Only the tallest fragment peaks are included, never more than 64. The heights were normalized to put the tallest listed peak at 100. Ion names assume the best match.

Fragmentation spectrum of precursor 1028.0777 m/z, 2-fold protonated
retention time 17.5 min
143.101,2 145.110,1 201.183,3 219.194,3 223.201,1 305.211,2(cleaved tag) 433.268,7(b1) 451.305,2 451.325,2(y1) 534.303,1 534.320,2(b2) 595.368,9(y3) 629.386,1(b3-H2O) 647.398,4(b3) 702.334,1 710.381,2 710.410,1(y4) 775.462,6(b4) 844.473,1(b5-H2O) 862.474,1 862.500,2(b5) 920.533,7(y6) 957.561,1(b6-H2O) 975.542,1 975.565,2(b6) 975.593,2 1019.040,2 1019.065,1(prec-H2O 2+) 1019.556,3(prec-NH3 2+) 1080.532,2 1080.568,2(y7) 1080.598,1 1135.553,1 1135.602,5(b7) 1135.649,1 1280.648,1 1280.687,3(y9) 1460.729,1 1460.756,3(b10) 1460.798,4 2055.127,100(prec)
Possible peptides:
1. (itraq8)-QTLQSLC(cam)PIDGSK(itraq8) (prob. 99%)
Modifications: an iTRAQ 8-plex tag on the N-terminus, carbamidomethylation on C7 and an iTRAQ 8-plex tag on K13
Chemical formula: C74[13C]14H151N23[15N]2O28S
Theoretical neutral mass: 2054.1291 Da
Error: +5.7 ppm
Taxon: Arachis hypogaea
Measured neutral mass: 2054.141 Da
Order taken from the database: P8-I9, G11-S12

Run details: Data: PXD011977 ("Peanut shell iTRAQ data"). The analysed material came from Arachis hypogaea. Conditions of this sample: run type: fraction series; material: shell; extract: high-pH reversed-phase peptide fraction; itraq channels: mixed treatment conditions. Proteins were subjected to digestion with trypsin. Spectrometer: TripleTOF 5600.